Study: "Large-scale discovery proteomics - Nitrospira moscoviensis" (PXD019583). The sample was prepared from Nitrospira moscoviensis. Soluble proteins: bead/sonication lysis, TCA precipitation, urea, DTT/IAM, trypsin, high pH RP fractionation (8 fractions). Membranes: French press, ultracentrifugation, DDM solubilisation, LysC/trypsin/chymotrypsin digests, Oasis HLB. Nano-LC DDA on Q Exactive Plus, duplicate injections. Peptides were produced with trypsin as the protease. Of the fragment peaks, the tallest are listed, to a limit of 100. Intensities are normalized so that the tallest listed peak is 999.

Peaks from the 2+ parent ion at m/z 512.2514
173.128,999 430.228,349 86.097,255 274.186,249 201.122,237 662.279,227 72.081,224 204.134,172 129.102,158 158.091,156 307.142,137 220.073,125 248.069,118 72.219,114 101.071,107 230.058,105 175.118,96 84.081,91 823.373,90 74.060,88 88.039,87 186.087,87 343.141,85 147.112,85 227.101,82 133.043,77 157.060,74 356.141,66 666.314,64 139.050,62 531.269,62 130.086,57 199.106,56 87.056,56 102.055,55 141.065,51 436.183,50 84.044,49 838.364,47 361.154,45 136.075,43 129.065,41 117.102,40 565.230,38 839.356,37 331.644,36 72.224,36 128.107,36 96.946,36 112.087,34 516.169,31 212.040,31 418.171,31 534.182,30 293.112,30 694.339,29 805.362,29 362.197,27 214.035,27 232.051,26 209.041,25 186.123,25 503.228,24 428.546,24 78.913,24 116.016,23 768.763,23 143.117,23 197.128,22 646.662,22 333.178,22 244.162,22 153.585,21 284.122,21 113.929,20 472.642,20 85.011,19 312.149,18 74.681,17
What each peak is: 147.11 is y1 +K; 204.13 is y2 +G; 333.18 is y3 +E; 430.23 is y4 +P; 694.34 is y6 +YT; 823.37 is y7 +E; 201.12 is b2 +TV; 129.10 is y1-H2O; 130.09 is y1-NH3; 186.12 is y2-H2O; 805.36 is y7-H2O; 74.06 is a1; 173.13 is a2; 284.12 is PEG internal; 72.08 is immonium V; 84.04 is immonium E-H2O; 84.08 is immonium K-NH3; 102.06 is immonium E; 136.08 is immonium Y
Best hit: TVEYTPEGK (0.99)
Modified residues: none
Calculated monoisotopic mass: 1022.4920 Da
Precursor error: -3.7 ppm
Explained intensity: 44%
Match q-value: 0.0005
Protein's organism: Nitrospira moscoviensis
Observed mass: 1022.488 Da
Order not fixed by the main ion series: T1-V2, Y4-T5